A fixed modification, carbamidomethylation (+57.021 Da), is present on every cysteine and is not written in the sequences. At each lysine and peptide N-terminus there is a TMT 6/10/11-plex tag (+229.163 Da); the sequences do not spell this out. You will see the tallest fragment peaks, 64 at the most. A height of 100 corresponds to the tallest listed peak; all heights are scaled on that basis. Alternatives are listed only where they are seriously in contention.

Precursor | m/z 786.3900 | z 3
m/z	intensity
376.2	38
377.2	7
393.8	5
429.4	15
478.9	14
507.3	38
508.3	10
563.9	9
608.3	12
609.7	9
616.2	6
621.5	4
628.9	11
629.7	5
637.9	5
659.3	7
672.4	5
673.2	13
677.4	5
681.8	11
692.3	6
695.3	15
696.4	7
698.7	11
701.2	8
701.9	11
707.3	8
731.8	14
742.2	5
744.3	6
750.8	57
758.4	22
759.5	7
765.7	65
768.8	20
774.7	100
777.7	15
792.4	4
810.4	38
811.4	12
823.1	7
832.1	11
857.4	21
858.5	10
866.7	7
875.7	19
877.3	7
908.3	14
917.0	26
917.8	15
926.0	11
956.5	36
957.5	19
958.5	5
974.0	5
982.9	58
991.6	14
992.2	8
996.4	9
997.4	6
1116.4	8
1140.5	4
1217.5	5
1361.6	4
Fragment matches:
376.2,y1
377.2,y1 13C
429.4,b7^2
478.9,b8^2
507.3,y2
508.3,y2 13C
608.3,y3
609.7,b10^2
616.2,b4
621.5,y9^2
628.9,b11-18^2
637.9,b11^2
672.4,b12-18^2
673.2,b5
681.8,b12^2
692.3,y10-18^2
695.3,y4
696.4,y4 13C
701.2,y10^2
750.8,y11^2
758.4,a6
774.7,b13^2
792.4,y5-18
810.4,y5
811.4,y5 13C
832.1,b14^2
857.4,b7
858.5,b7 13C
875.7,b15^2
917.0,b16-18^2
926.0,b16^2
956.5,b8
957.5,b8 13C
982.9,b17-18^2
991.6,b17^2
996.4,y6
997.4,y6 13C
1116.4,b9
1140.5,y8
1217.5,b10
1361.6,b12
Hits:
1) SSPDGLAVCTGSWDSTMK: 0.99
Modified residues: only the fixed ones; Bond coverage: 13 of 17; Species: Saccharomyces cerevisiae; Residues whose order the peaks leave open: S1-D4, L6-A7

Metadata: The material is from Saccharomyces cerevisiae. Conditions of this sample: run type: fraction series; method: TMT 2-plex, multinotch SPS-MS3, Orbitrap Fusion; fraction: super-fraction 2. Fragment masses are of low resolution, good to about 0.5 m/z.